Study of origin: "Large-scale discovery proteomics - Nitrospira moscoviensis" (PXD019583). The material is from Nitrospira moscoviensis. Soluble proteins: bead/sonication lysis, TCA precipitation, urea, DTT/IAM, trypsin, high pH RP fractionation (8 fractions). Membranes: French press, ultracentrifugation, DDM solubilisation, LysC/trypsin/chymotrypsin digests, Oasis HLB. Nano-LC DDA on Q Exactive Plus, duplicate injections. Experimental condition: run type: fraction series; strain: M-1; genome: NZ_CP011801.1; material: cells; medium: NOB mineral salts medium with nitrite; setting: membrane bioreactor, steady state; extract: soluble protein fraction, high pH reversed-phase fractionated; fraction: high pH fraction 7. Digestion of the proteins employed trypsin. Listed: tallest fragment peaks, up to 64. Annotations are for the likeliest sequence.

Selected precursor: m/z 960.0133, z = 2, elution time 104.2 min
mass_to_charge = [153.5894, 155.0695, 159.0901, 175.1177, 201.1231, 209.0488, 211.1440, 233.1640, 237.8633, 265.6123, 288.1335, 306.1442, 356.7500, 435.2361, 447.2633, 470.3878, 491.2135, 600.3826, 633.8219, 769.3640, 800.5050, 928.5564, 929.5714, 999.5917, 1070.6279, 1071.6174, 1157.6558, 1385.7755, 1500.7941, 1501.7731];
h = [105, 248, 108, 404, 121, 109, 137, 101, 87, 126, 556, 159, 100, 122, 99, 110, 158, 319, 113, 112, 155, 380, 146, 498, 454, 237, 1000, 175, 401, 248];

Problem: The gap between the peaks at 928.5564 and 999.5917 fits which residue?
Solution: The gap is 71.0353, which matches alanine (A), residue mass 71.0371.

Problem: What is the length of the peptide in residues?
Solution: Peptide length = 18 residues.

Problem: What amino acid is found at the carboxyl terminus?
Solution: R, arginine.

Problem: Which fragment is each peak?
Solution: 175.1177 -> y1 | 600.3826 -> y5 | 800.5050 -> y7 | 928.5564 -> y8 | 999.5917 -> y9 | 1070.6279 -> y10 | 1157.6558 -> y11 | 1385.7755 -> y13 | 1500.7941 -> y14 | 306.1442 -> b3 | 288.1335 -> b3-H2O | 201.1231 -> LS internal | 491.2135 -> FLDD internal

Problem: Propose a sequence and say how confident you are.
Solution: GTFLDDLSAAQTVAQLLR - 0.99